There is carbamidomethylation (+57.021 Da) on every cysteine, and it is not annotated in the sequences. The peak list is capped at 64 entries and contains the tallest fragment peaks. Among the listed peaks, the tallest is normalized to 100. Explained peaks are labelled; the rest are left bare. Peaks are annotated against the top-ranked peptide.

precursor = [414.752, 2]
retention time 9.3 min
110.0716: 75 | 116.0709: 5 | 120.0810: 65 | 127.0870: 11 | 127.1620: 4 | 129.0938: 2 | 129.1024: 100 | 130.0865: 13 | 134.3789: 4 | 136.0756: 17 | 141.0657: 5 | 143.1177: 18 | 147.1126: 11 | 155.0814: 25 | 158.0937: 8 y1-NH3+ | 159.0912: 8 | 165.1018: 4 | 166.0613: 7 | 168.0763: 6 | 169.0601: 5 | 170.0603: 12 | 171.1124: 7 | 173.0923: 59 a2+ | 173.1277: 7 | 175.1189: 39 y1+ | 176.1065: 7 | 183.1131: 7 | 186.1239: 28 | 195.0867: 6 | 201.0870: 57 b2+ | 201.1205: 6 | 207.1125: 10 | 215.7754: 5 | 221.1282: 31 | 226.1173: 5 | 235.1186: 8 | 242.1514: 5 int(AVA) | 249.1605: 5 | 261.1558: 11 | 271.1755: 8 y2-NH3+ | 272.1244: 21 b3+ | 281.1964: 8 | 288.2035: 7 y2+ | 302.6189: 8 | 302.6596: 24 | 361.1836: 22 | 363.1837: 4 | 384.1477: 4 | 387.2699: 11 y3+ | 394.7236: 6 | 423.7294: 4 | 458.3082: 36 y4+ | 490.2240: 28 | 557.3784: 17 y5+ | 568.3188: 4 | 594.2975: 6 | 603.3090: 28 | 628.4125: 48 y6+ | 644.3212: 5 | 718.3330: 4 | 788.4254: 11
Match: AEAVAVLR
Chance of being right: 99%
Formula: C36H65N11O11
Monoisotopic mass: 827.4865 Da
Backbone bonds with an ion: 6 of 7
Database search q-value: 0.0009
Stretches of unproven order: A1-E2

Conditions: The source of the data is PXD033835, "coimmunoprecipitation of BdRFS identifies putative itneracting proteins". organism=Brachypodium distachyon. Experimental condition: material: leaf; health: healthy; extract: co-immunoprecipitation eluate, in-gel trypsin digest. The protein sample was treated with trypsin for digestion. Instrument = Q Exactive HF; fragmentation = HCD.